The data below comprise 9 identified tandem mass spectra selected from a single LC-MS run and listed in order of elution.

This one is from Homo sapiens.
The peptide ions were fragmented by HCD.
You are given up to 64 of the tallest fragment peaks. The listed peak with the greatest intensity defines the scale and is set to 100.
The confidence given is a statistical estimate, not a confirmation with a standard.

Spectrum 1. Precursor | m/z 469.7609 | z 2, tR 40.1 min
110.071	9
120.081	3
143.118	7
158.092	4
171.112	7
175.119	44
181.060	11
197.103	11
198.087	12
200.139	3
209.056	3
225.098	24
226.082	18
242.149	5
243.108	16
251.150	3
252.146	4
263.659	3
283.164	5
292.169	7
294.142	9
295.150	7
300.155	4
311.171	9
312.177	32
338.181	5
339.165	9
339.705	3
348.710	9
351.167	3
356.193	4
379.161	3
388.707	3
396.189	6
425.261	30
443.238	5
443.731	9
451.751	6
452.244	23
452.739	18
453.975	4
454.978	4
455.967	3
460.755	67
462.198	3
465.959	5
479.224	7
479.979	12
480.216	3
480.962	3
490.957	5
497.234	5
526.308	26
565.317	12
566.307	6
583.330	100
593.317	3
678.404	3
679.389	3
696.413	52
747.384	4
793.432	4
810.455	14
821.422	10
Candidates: {"QNLGTLHR": "99%"}
Matched intensity: 72% | Protein: Putative protein-lysine deacylase ABHD14B (ABHD14B, Q96IU4)
Assignments:
imm(H)	110.071
int(LG-CO)	143.118
y1-NH3	158.092
int(LG)	171.112
y1	175.119
b2-H2O	225.098
b2-NH3	226.082
b2	243.108
int(LH)	251.150
y4++	263.659
y5-H2O++	283.164
y5++	292.169
y2-NH3	295.150
y2	312.177
b3-H2O	338.181
b3-NH3	339.165
y6-H2O++	339.705
y6++	348.710
b3	356.193
b4-NH3	396.189
y3	425.261
parent-H2O++	460.755
b5-NH3	497.234
y4	526.308
y5-H2O	565.317
y5-NH3	566.307
y5	583.330
y6-H2O	678.404
y6-NH3	679.389
y6	696.413
y7-NH3	793.432
y7	810.455

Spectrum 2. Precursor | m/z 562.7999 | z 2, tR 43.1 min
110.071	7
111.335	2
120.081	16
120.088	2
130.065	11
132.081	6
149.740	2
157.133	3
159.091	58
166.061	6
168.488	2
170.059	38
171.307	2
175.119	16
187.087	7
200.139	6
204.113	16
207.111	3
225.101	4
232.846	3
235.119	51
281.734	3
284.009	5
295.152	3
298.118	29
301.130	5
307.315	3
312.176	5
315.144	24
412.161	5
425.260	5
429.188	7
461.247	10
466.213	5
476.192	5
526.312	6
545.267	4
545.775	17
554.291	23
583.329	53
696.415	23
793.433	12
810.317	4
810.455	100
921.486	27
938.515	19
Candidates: {"WQNLGTLHR": "99%"}
Matched intensity: 65% | Protein: Putative protein-lysine deacylase ABHD14B (ABHD14B, Q96IU4)
Assignments:
imm(H)	110.071
imm(W)	159.091
y1	175.119
y2-NH3	295.152
b2-NH3	298.118
y2	312.176
b2	315.144
b3-NH3	412.161
y3	425.260
b3	429.188
y8-NH3++	461.247
y4	526.312
parent-NH3++	554.291
y5	583.329
y6	696.415
y7-NH3	793.433
y7	810.455
y8-NH3	921.486
y8	938.515

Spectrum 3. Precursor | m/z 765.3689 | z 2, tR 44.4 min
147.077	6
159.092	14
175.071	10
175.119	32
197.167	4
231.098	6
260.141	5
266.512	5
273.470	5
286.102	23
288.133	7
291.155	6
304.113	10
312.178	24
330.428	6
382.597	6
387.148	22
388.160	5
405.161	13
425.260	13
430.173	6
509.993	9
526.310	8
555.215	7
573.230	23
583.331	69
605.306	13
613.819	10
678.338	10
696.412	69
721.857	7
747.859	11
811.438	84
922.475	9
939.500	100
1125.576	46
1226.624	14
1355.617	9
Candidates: {"SSETWQN[Deamidated]LGTLHR": "99%"}
Matched intensity: 91% | Protein: Putative protein-lysine deacylase ABHD14B (ABHD14B, Q96IU4)
Assignments:
a2	147.077
imm(W)	159.092
b2	175.071
y1	175.119
int(ET)	231.098
int(TW-CO)	260.141
b3-H2O	286.102
int(TW)	288.133
b3	304.113
y2	312.178
b4-H2O	387.148
b4	405.161
y3	425.260
int(WQN[Deamidated])	430.173
y4	526.310
b5-H2O	573.230
y5	583.331
y10-NH3++	605.306
y10++	613.819
y11++	678.338
y6	696.412
y12++	721.857
y7	811.438
y8-NH3	922.475
y8	939.500
y9	1125.576
y10	1226.624
b12	1355.617

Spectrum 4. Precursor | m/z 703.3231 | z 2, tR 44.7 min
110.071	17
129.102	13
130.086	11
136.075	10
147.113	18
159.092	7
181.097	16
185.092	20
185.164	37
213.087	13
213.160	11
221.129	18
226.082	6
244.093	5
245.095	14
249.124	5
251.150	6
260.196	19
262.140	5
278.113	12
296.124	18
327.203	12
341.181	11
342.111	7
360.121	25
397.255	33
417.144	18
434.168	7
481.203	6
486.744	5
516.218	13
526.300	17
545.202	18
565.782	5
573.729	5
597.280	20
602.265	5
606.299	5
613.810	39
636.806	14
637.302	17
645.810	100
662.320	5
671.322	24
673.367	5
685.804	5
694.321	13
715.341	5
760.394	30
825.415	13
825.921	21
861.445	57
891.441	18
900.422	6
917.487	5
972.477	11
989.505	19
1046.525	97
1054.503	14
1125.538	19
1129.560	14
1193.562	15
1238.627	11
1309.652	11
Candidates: {"DPM[Oxidation]GQTSFEHLK": "99%"}
Matched intensity: 71% | Protein: Putative protein-lysine deacylase ABHD14B (ABHD14B, Q96IU4)
Assignments:
imm(H)	110.071
y1-H2O	129.102
y1-NH3	130.086
y1	147.113
a2	185.092
b2	213.087
int(PM[Oxidation])	245.095
int(HL)	251.150
y2	260.196
b3-CH4SO	296.124
b3-H2O	342.111
b3	360.121
y3	397.255
b4	417.144
int(M[Oxidation]GQT)	434.168
b5-CH4SO	481.203
y8-NH3++	486.744
y4	526.300
b5	545.202
b10++	573.729
y10++	597.280
y11-CH4SO++	613.810
y11-H2O++	636.806
y11-NH3++	637.302
y11++	645.810
parent-CH4SO++	671.322
y5	673.367
parent-H2O++	694.321
y6	760.394
y7	861.445
y8-NH3	972.477
y8	989.505
y9	1046.525
y10-CH4SO	1129.560
y10	1193.562

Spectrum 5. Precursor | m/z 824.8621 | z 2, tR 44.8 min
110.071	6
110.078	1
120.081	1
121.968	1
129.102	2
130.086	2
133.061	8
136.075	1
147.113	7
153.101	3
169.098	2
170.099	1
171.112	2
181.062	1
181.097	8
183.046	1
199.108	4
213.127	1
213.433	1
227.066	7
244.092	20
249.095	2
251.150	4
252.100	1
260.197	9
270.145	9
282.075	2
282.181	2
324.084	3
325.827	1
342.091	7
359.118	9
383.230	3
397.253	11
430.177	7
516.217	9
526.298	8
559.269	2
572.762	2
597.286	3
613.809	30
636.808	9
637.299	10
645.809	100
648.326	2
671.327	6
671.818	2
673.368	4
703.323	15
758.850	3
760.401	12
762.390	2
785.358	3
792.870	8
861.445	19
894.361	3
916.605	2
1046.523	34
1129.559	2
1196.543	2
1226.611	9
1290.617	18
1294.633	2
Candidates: {"DQDPM[Oxidation]GQTSFEHLK": "99%"}
Matched intensity: 81% | Protein: Putative protein-lysine deacylase ABHD14B (ABHD14B, Q96IU4)
Assignments:
imm(H)	110.071
imm(F)	120.081
y1-H2O	129.102
y1-NH3	130.086
y1	147.113
b2-NH3	227.066
b2	244.092
int(HL)	251.150
y2	260.197
b3-NH3	342.091
b3	359.118
y3	397.253
int(PM[Oxidation]GQ)	430.177
y4	526.298
y10++	597.286
y11-CH4SO++	613.809
y11-H2O++	636.808
y11-NH3++	637.299
y11++	645.809
y12-CH4SO++	671.327
y5	673.368
y12++	703.323
y13-NH3++	758.850
y6	760.401
parent-CH4SO++	792.870
y7	861.445
y9	1046.523
y10-CH4SO	1129.559
y11-CH4SO	1226.611
y11	1290.617

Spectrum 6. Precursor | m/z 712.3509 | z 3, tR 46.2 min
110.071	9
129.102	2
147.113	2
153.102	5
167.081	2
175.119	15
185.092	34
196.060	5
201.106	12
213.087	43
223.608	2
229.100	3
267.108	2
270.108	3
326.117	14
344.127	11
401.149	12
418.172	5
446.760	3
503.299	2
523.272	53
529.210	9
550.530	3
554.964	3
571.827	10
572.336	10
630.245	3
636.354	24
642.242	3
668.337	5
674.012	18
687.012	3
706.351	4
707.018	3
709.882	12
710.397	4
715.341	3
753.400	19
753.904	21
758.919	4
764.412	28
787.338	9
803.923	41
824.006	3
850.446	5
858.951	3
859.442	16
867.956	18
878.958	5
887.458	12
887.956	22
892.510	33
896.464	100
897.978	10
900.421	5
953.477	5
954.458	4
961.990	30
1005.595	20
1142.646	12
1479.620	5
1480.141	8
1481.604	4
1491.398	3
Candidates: {"DPMGQTSFEHLKQLPNHR": "99%"}
Matched intensity: 85% | Protein: Putative protein-lysine deacylase ABHD14B (ABHD14B, Q96IU4)
Assignments:
imm(H)	110.071
y1	175.119
a2	185.092
int(PM-CO)	201.106
b2	213.087
int(PM)	229.100
int(EH)	267.108
b3-H2O	326.117
b3	344.127
b4	401.149
int(MGQT)	418.172
y7++	446.760
y8++	503.299
y4	523.272
b5	529.210
y9++	571.827
b6	630.245
y5	636.354
y17+++	674.012
parent-H2O+++	706.351
y11++	709.882
y12++	753.400
y12++ iso1	753.904
y6	764.412
y13++	803.923
y14-H2O++	858.951
y14-NH3++	859.442
y14++	867.956
y15-H2O++	887.458
y15-NH3++	887.956
y7	892.510
y15++	896.464
y16-NH3++	953.477
y16++	961.990
y8	1005.595
y9	1142.646

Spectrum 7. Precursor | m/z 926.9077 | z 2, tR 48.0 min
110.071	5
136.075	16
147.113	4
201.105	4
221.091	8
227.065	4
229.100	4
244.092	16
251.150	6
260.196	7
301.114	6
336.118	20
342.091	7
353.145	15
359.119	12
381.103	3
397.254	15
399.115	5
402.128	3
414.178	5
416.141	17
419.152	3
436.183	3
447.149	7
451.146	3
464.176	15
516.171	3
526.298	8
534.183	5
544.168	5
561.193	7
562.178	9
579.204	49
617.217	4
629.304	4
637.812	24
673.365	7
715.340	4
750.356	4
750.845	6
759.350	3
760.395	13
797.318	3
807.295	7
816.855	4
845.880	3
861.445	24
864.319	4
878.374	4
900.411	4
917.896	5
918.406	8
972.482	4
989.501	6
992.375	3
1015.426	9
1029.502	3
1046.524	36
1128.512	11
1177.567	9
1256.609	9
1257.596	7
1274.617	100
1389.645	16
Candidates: {"YGDQDPMGQTSFEHLK": "99%"}
Matched intensity: 85% | Protein: Putative protein-lysine deacylase ABHD14B (ABHD14B, Q96IU4)
Assignments:
imm(H)	110.071
imm(Y)	136.075
y1	147.113
int(PM-CO)	201.105
b2	221.091
int(PM)	229.100
int(DQ)	244.092
int(HL)	251.150
y2	260.196
int(GDQ)	301.114
b3	336.118
int(DQD)	359.119
y3	397.254
int(FEH)	414.178
int(GDQD)	416.141
a4	436.183
b4-NH3	447.149
b4	464.176
y4	526.298
b5-H2O	561.193
b5-NH3	562.178
b5	579.204
y11-NH3++	629.304
y11++	637.812
y5	673.365
y13-H2O++	750.356
y13-NH3++	750.845
y13++	759.350
y6	760.395
b14++	797.318
b7	807.295
y7	861.445
b8	864.319
parent-H2O++	917.896
parent-H2O++ iso1	918.406
y8-NH3	972.482
y8	989.501
b9	992.375
y9-NH3	1029.502
y9	1046.524
y10	1177.567
y11-H2O	1256.609
y11-NH3	1257.596
y11	1274.617
y12	1389.645

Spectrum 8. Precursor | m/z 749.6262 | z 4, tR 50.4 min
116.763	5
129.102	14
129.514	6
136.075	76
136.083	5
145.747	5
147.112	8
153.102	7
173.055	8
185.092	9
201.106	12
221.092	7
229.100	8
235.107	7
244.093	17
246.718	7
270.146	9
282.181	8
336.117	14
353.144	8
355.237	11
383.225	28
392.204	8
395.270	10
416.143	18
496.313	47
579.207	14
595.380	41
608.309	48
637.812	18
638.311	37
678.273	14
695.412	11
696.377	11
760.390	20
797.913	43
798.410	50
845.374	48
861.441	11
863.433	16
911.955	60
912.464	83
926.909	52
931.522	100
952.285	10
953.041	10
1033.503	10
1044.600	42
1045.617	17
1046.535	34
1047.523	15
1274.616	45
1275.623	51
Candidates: {"YASVKTPALIVYGDQDPMGQTSFEHLK": "90%"}
Matched intensity: 45% | Protein: Putative protein-lysine deacylase ABHD14B (ABHD14B, Q96IU4)
Assignments:
y1-H2O	129.102
imm(Y)	136.075
y1	147.112
b2	235.107
int(TPA)	270.146
int(PAL)	282.181
int(YGD)	336.117
int(TPAL)	383.225
int(GDQD)	416.143
y11++	637.812
y6	760.390
y15++	845.374
y7	861.441
y16++	926.909
b9	931.522
b10	1044.600
y11	1274.616
y11 iso1	1275.623

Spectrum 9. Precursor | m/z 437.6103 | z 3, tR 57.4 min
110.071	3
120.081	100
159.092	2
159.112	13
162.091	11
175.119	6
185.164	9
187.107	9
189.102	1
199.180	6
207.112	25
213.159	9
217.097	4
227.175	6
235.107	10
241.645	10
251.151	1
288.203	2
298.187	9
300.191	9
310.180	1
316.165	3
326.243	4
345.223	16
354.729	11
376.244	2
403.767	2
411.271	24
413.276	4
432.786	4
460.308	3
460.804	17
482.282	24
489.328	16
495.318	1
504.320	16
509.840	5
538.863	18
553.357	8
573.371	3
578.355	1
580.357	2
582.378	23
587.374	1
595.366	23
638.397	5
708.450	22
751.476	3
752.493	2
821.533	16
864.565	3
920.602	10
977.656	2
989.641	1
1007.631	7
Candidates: {"RFSVLLLHGIR": "90%"}
Matched intensity: 78% | Protein: Putative protein-lysine deacylase ABHD14B (ABHD14B, Q96IU4)
Assignments:
imm(H)	110.071
imm(F)	120.081
int(SV-CO)	159.112
y1	175.119
int(VL-CO)	185.164
int(SV)	187.107
int(LL-CO)	199.180
int(FS-CO)	207.112
int(VL)	213.159
int(FS-H2O)	217.097
int(LL)	227.175
int(FS)	235.107
y4++	241.645
int(LH)	251.151
y2	288.203
y5++	298.187
int(SVL)	300.191
int(VLL)	326.243
y3	345.223
y6++	354.729
y7++	411.271
int(SVLL)	413.276
y8++	460.804
y4	482.282
y9-H2O++	495.318
y9++	504.320
y5	595.366
y6	708.450
y7	821.533
y8	920.602
y9	1007.631